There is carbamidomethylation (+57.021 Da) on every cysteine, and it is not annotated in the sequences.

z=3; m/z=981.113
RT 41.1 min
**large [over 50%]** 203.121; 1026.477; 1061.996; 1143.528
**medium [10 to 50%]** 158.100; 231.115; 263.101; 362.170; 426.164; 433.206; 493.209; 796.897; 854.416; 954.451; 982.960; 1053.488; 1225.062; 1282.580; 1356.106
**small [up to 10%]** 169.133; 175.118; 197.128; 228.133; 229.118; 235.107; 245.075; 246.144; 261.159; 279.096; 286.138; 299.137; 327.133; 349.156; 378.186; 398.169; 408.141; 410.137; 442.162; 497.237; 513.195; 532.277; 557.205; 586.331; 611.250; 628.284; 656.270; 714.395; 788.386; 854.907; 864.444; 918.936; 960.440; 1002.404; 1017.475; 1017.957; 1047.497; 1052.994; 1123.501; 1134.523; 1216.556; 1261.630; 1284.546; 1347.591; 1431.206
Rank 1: MVFDYYASGAEDQWTLAENRNAFSR (99%)
Elemental formula: C130H185N35O42S | Explained intensity: 86% | Bonds covered: 13 of 24 | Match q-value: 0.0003 | Observed mass: 2940.317 Da
Annotated peaks:
175.118: y(1)
203.121: a(2)
231.115: b(2)
235.107: internal YA
245.075: internal ED
263.101: internal FD
279.096: internal DY
299.137: internal YY-CO
327.133: internal YY
362.170: internal VFD
378.186: b(3)
398.169: internal YYA
426.164: internal FDY
442.162: internal DYY
493.209: b(4)
513.195: internal DYYA
656.270: b(5)
788.386: y(13)-NH3++
796.897: y(13)++
854.416: y(14)++
864.444: y(7)
918.936: y(15)++
954.451: y(16)++
982.960: y(17)++
1017.475: y(18)-H2O++
1017.957: y(18)-NH3++
1026.477: y(18)++
1047.497: y(9)-NH3
1052.994: y(19)-H2O++
1053.488: y(19)-NH3++
1061.996: y(19)++
1134.523: y(20)-H2O++
1143.528: y(20)++
1216.556: y(21)-NH3++
1225.062: y(21)++
1261.630: y(11)-NH3
1282.580: y(22)++
1347.591: y(23)-NH3++
1356.106: y(23)++

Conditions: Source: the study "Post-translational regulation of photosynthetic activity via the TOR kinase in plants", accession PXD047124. The sample derives from Nicotiana benthamiana. Sample details: material: leaf; treatment: vehicle (DMSO). The proteins had been digested by trypsin. Tandem mass spectra were obtained on Q Exactive by means of HCD fragmentation.